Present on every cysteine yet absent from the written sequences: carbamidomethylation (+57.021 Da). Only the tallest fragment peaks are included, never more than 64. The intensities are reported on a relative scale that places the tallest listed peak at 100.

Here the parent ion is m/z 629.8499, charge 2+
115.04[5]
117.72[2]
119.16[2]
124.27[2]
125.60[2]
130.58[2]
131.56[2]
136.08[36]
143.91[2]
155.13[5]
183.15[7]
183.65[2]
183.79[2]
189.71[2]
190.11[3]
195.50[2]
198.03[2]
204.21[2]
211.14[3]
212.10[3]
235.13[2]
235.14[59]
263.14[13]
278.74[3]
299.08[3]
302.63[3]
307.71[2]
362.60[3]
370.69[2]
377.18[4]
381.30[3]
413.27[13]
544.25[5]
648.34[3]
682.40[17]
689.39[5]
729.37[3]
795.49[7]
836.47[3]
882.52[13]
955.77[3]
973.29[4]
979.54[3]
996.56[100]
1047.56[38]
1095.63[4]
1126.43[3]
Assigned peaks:
155.13 → y1 +K[Label:13C(6)15N(2)]
381.30 → y3 +LL
682.40 → y5 +WD
795.49 → y6 +I
882.52 → y7 +S
996.56 → y8 +N
1095.63 → y9 +V
263.14 → b2 +YV
377.18 → b3 +N
979.54 → y8-NH3
235.14 → a2
136.08 → Y immonium
Ranking:
1) YVNSIWDLLK[Label:13C(6)15N(2)]	confident, 99%
Chemical formula: C54[13C]6H91N11[15N]2O16
Monoisotopic mass: 1257.6849 Da
Error: +0.3 ppm
Bonds covered: 7 of 9
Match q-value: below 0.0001
Taxon: Homo sapiens
Neutral mass: 1257.685 Da
Order not shown by the fragments: W6-D7

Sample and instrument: The specimen is from Homo sapiens. Protease: trypsin. Note that the instrument was Orbitrap Fusion Lumos. Fragments with a clear isotope pattern were recalculated as singly charged ions.